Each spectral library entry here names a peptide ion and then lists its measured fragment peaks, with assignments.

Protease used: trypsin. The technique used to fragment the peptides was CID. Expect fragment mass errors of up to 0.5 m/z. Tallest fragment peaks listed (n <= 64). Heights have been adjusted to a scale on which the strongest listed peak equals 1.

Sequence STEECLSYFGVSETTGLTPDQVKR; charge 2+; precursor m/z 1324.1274
530.1[0.16](y4) 742.5[0.50](y6) 843.2[0.33](y7) 854.5[0.24] 868.4[0.16]
926.3[0.16] 1013.7[0.16] 1066.6[0.25] 1092.0[0.42] 1101.0[0.25](y20^2)
1114.4[0.29](y10) 1115.5[0.21](y10 13C) 1133.2[0.17] 1169.3[0.44] 1175.0[0.25]
1194.8[0.18] 1208.9[0.34] 1223.5[0.20] 1229.9[0.16](y22^2) 1236.8[0.19]
1242.5[0.41] 1248.4[0.24] 1251.3[0.43] 1253.8[0.20] 1254.5[0.16]
1260.5[0.30] 1262.1[0.29] 1265.6[0.18] 1272.8[0.20] 1274.5[0.16]
1277.8[0.26] 1278.9[0.40] 1283.2[0.32] 1284.3[1.00] 1288.3[0.27]
1289.2[0.22] 1291.1[0.51] 1292.0[0.28] 1294.8[0.38] 1295.9[0.24]
1297.4[0.29] 1300.9[0.25] 1303.9[0.18] 1306.2[0.25] 1396.5[0.25]
1413.8[0.28] 1431.6[0.69](y13) 1432.5[0.24] 1453.5[0.51] 1505.6[0.17]
1530.8[0.33](y14) 1563.5[0.23] 1587.7[0.25](y15) 1588.8[0.53] 1589.8[0.16]
1605.6[0.16] 1609.0[0.24] 1734.6[0.44](y16) 1735.8[0.29](y16 13C) 1744.6[0.19]
1785.9[0.21] 1787.8[0.36] 1898.0[0.17](y17) 1906.4[0.16]
Confidence in the match: 99%